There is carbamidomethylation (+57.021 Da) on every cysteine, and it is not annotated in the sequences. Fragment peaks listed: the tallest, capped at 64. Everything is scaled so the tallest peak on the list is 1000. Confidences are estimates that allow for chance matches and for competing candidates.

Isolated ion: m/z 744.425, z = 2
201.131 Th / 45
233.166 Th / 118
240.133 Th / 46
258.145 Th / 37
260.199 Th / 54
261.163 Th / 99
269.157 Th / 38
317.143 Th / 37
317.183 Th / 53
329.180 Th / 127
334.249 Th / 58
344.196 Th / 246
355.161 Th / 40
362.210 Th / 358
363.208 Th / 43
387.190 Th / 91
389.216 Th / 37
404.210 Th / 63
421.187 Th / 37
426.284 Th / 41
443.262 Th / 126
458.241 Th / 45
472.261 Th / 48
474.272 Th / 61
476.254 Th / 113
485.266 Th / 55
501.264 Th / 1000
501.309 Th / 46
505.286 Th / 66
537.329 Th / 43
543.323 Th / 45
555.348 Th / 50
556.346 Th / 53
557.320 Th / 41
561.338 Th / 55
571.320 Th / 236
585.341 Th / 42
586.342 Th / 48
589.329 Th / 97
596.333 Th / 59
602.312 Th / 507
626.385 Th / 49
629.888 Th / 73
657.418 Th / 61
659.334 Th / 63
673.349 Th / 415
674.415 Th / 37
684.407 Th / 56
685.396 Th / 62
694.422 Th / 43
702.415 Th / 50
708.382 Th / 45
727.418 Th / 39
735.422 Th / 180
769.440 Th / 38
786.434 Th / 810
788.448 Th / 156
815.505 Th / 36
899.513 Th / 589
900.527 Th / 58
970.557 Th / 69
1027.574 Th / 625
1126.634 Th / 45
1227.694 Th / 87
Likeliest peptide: LFTVGAILATPQEK
Match probability: 99%
Runners-up: -
PTMs: none; Cleavages seen: 10 of 13; Measured neutral mass: 1486.835 Da; Stretches of unproven order: L1-F2, Q12-K14
Interpreted peaks:
201.131 Th / 45 (unassigned)
233.166 Th / 118 (a2)
240.133 Th / 46 (unassigned)
258.145 Th / 37 (y2-H2O)
260.199 Th / 54 (unassigned)
261.163 Th / 99 (b2)
269.157 Th / 38 (unassigned)
317.143 Th / 37 (unassigned)
317.183 Th / 53 (unassigned)
329.180 Th / 127 (internal TVGA)
334.249 Th / 58 (unassigned)
344.196 Th / 246 (b3-H2O)
355.161 Th / 40 (internal PQE)
362.210 Th / 358 (b3)
363.208 Th / 43 (unassigned)
387.190 Th / 91 (y3-NH3)
389.216 Th / 37 (unassigned)
404.210 Th / 63 (y3)
421.187 Th / 37 (unassigned)
426.284 Th / 41 (unassigned)
443.262 Th / 126 (b4-H2O)
458.241 Th / 45 (unassigned)
472.261 Th / 48 (unassigned)
474.272 Th / 61 (unassigned)
476.254 Th / 113 (unassigned)
485.266 Th / 55 (unassigned)
501.264 Th / 1000 (y4)
501.309 Th / 46 (unassigned)
505.286 Th / 66 (y10-H2O^2)
537.329 Th / 43 (unassigned)
543.323 Th / 45 (unassigned)
555.348 Th / 50 (unassigned)
556.346 Th / 53 (unassigned)
557.320 Th / 41 (unassigned)
561.338 Th / 55 (a6)
571.320 Th / 236 (b6-H2O)
585.341 Th / 42 (unassigned)
586.342 Th / 48 (unassigned)
589.329 Th / 97 (b6)
596.333 Th / 59 (unassigned)
602.312 Th / 507 (y5)
626.385 Th / 49 (unassigned)
629.888 Th / 73 (unassigned)
657.418 Th / 61 (unassigned)
659.334 Th / 63 (unassigned)
673.349 Th / 415 (y6)
674.415 Th / 37 (unassigned)
684.407 Th / 56 (b7-H2O)
685.396 Th / 62 (unassigned)
694.422 Th / 43 (unassigned)
702.415 Th / 50 (b7)
708.382 Th / 45 (unassigned)
727.418 Th / 39 (unassigned)
735.422 Th / 180 (precursor-H2O^2)
769.440 Th / 38 (unassigned)
786.434 Th / 810 (y7)
788.448 Th / 156 (unassigned)
815.505 Th / 36 (b8)
899.513 Th / 589 (y8)
900.527 Th / 58 (unassigned)
970.557 Th / 69 (y9)
1027.574 Th / 625 (y10)
1126.634 Th / 45 (y11)
1227.694 Th / 87 (y12)

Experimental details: The sample under study is from Flavobacterium sp. F52. Proteins were subjected to digestion with trypsin. Instrument | Orbitrap Fusion.